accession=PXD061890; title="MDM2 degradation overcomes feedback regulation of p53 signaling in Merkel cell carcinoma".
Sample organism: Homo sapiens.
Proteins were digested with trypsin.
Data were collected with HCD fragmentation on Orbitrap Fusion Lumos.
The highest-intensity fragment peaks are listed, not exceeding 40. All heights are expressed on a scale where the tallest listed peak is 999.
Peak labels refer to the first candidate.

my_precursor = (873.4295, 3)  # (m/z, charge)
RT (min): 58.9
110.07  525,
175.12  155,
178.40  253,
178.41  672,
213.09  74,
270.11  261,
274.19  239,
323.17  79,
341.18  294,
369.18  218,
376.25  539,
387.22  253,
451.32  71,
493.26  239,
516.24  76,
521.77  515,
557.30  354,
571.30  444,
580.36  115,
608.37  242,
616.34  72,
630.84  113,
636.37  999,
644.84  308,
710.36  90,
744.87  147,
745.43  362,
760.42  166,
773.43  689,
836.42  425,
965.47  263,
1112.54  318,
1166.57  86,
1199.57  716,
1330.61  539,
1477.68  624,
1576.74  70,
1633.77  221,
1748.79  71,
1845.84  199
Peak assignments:
  175.12 y1+ +R
  274.19 y2+ +V
  616.34 y5+ +NVE
  836.42 y7+ +GY
  965.47 y8+ +E
  1112.54 y9+ +F
  1199.57 y10+ +S
  1330.61 y11+ +M
  1477.68 y12+ +F
  1576.74 y13+ +V
  1633.77 y14+ +G
  1748.79 y15+ +D
  1845.84 y16+ +P
  376.25 b1+ +[TMTpro]-A
  636.37 b3+ +PY
  773.43 b4+ +H
  387.22 b4++
  493.26 b6++ +PD
  521.77 b7++ +G
  571.30 b8++ +V
  644.84 b9++ +F
  710.36 b10++ +M
  744.87 b11-H2O++
  608.37 a3+
  745.43 a4+
  213.09 internal PD
  270.11 internal PDG
  369.18 internal PDGV
  516.24 internal PDGVF
  110.07 imm. H
ID: [TMTpro]-APYHPDGVFMSFEGYNVEVR
Reliability: 99%
Calculated mass: 2617.2596 Da
Error: +2.7 ppm
Share of listed intensity explained: 82%
Taxon: Homo sapiens
Precursor neutral mass: 2617.267 Da